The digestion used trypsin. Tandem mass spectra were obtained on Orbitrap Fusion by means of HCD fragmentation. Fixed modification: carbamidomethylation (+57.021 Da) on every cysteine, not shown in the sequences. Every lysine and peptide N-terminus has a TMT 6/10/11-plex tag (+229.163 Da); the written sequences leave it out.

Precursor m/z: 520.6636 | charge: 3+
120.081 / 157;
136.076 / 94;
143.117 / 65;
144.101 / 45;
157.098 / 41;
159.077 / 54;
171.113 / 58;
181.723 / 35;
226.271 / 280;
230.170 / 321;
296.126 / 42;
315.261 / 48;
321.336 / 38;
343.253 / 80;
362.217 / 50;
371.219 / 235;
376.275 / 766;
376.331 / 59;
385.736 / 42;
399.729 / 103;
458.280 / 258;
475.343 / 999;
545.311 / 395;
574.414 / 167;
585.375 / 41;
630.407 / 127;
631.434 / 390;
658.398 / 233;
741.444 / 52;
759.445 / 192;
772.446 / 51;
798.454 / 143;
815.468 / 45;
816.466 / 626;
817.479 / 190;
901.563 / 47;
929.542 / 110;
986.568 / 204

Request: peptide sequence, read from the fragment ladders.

A precursor at m/z 520.6636 with charge 3+ means a neutral mass of 1558.969 Da.

The y ions, taken from the C-terminus, build up from water plus a proton (19.018):
y1 376.275: +357.257 = K(+229.16)
y2 475.343: +99.068 = V
y3 574.414: +99.071 = V
y4 631.434: +57.020 = G
Mass difference, last y ion to MH+: 928.54 = an unassigned stretch

Take a proton (1.007) as the start and read the b series from the N-terminus:
b1 343.253: +342.246 = L/I with the terminal +229.16
b2 458.280: +115.027 = D
b3 545.311: +87.031 = S
b4 658.398: +113.087 = L/I
b5 759.445: +101.047 = T
b6 816.466: +57.021 = G
b7 929.542: +113.076 = L/I
b8 986.568: +57.026 = G
MH+ less water exceeds the last b ion by 555.40, corresponding to an unassigned stretch

Answer: the peptide is IDSLTGLGVVK, with calculated mass 1558.970 Da. The mass differences alone cannot distinguish L from I.

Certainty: confident, 99%
Peak assignments:
int GL-CO 143.117
int GV 157.098
int TG 159.077
int GL 171.113
intact tag 230.170
a1 315.261
b1 343.253
y1 376.275
b2 458.280
y2 475.343
b3 545.311
y3 574.414
y4 631.434
b4 658.398
b5 759.445
b6-H2O 798.454
b6 816.466
b7 929.542
b8 986.568